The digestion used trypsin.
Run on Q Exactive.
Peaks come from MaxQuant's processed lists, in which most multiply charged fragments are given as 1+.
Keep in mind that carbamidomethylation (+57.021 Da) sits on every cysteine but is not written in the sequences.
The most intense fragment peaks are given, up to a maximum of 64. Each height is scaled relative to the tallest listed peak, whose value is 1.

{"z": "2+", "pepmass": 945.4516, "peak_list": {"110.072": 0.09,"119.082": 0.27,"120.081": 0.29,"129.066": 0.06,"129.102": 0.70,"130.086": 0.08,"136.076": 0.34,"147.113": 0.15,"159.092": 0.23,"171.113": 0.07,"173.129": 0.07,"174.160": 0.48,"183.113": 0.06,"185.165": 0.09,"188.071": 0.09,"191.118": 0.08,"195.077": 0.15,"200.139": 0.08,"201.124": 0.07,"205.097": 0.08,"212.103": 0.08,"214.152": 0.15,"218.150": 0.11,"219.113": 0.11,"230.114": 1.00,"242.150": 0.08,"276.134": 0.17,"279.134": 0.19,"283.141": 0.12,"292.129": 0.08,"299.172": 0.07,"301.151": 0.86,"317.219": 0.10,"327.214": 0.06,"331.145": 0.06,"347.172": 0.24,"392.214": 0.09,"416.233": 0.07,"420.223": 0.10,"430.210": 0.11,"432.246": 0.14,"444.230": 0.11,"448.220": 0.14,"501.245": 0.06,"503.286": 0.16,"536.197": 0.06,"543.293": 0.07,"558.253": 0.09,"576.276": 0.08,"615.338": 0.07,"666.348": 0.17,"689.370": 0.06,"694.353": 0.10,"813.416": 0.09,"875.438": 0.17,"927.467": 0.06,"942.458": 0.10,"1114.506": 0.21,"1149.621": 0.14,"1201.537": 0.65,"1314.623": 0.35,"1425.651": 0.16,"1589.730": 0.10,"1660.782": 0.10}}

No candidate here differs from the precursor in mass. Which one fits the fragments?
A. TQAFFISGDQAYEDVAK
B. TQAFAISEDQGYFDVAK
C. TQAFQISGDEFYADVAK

C, which is TQAFQISGDEFYADVAK. Matching b and y ions: 9 for A, 10 for B and 16 for C.

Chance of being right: 99%
Assigned peaks: 120.081 (imm. F), 129.102 (y1-H2O), 130.086 (y1-NH3), 136.076 (imm. Y), 147.113 (y1), 171.113 (int VA), 191.118 (int AF-CO), 200.139 (y2-H2O), 201.124 (y2-NH3), 212.103 (b2-H2O), 218.150 (y2), 219.113 (int AF), 230.114 (b2), 242.150 (int QI), 276.134 (int FQ), 283.141 (b3-H2O), 301.151 (b3), 317.219 (y3), 347.172 (int QAF), 420.223 (a4), 430.210 (b4-H2O), 432.246 (y4), 448.220 (b4), 503.286 (y5), 576.276 (b5), 666.348 (y6), 813.416 (y7), 942.458 (y8), 1114.506 (y10), 1201.537 (y11), 1314.623 (y12), 1425.651 (y13-NH3), 1660.782 (y15)